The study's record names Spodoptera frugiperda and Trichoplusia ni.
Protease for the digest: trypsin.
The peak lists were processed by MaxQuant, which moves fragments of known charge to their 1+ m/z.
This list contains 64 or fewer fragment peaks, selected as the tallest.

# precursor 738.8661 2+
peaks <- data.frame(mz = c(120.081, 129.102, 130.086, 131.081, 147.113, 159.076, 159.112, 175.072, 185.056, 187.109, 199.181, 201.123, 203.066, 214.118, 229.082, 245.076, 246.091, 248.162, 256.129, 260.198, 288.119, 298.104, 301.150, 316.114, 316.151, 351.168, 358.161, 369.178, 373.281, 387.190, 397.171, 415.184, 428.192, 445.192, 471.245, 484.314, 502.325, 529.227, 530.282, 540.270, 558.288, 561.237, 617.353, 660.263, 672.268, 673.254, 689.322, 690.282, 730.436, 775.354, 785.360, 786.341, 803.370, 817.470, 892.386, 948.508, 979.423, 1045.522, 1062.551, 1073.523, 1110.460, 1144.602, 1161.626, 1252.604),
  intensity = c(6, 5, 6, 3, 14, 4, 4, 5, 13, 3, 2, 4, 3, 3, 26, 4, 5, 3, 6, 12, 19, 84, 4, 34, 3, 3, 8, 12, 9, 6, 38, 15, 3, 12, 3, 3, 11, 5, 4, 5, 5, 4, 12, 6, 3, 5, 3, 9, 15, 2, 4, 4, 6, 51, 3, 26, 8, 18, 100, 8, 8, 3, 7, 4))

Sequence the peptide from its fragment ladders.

The uncharged mass of the precursor at m/z 738.8661 (2+) is 1475.718 Da.

Reading the y ions from the C-terminus, with water plus a proton (19.018) as the start:
y1 147.113: +128.095 = K
y2 260.198: +113.085 = L/I
y3 373.281: +113.083 = L/I
y4 502.325: +129.044 = E
y5 617.353: +115.028 = D
y6 730.436: +113.083 = L/I
y7 817.470: +87.034 = S
y8 948.508: +131.038 = M
y9 1062.551: +114.043 = N
y10 1161.626: +99.075 = V
Going from the last y ion to the whole peptide (MH+): 315.10 = a gap, not read here

b ions in order from the N-terminus, measured from a proton (1.007):
b2 229.082: +228.075 = a gap that may be M + P, or N + N (this step gives no order)
b3 316.114: +87.032 = S
b4 415.184: +99.070 = V
b5 529.227: +114.043 = N
b6 660.263: +131.036 = M

Result: [228.075 Da]SVNMSLDELLK, incomplete where a mass is shown. Each L may be isoleucine.

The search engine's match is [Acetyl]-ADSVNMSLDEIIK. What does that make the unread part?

The gap of 228.075 is [Acetyl]-AD, calculated 228.075.
Total: 1475.718 Da calculated, 1475.718 Da from the precursor.

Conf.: very high
Peak labels:
y_1-18	129.102
y_1-17	130.086
y_1	147.113
internal SV-28	159.112
internal DS-28	175.072
internal DS-18	185.056
internal SV	187.109
internal SL	201.123
internal DS	203.066
internal VN	214.118
b_2	229.082
internal DE	245.076
internal NM	246.091
y_2	260.198
a_3	288.119
b_3-18	298.104
internal SVN	301.150
b_3	316.114
internal SLD	316.151
internal LDE	358.161
y_3	373.281
a_4	387.190
b_4-18	397.171
b_4	415.184
internal SLDE	445.192
internal LDEI	471.245
y_4-18	484.314
y_4	502.325
b_5	529.227
y_5	617.353
b_6	660.263
y_6	730.436
y_7	817.470
y_8	948.508
y_9-17	1045.522
y_9	1062.551
y_10-17	1144.602
y_10	1161.626